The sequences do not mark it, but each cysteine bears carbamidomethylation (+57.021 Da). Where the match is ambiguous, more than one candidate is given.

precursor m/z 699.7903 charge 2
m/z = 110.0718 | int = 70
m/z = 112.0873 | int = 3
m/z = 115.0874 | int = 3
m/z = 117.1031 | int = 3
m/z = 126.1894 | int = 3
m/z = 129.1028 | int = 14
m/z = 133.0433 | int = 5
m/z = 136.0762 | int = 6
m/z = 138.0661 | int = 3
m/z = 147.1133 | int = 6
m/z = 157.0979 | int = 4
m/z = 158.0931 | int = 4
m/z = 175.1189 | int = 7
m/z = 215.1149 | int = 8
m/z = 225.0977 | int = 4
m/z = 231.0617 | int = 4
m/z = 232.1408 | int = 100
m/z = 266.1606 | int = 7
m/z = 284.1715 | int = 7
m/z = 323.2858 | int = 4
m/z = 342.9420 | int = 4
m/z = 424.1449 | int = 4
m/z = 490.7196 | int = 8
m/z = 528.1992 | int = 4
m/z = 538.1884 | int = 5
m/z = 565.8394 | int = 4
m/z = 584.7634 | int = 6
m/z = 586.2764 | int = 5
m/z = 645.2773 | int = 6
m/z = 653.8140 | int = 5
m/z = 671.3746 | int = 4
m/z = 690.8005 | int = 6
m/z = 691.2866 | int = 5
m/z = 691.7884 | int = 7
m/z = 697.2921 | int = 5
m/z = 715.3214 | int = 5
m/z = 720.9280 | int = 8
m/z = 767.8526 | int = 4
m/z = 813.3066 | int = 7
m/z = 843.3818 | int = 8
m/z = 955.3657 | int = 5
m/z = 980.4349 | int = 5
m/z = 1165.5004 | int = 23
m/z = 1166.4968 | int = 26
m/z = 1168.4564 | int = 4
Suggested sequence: DDTSHQEAACHK
How sure: 0.99
PTMs: only the fixed ones | Precursor error: +2.2 ppm | Intensity explained: 40% | Termini: one end was not made by the enzyme | Residues whose order the peaks leave open: T3-S4
Explained peaks: [(147.11, "y1"), (284.17, "y2"), (586.28, "y5"), (715.32, "y6"), (843.38, "y7"), (980.43, "y8"), (490.72, "y8²⁺"), (584.76, "y10²⁺"), (231.06, "b2"), (813.31, "b7"), (955.37, "b9"), (129.10, "y1-H2O"), (266.16, "y2-H2O"), (538.19, "b5-H2O"), (691.29, "prec-NH3²⁺"), (110.07, "immonium H"), (133.04, "immonium C(cam)"), (691.79, "prec-NH3²⁺ iso1")]

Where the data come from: Organisms in this study: Homo sapiens and Mus musculus. Sample details: material: exosomes from cell culture supernatant; extract: sequential ultracentrifugation, tryptic digest. Digested with trypsin. Ion dissociation was performed by HCD.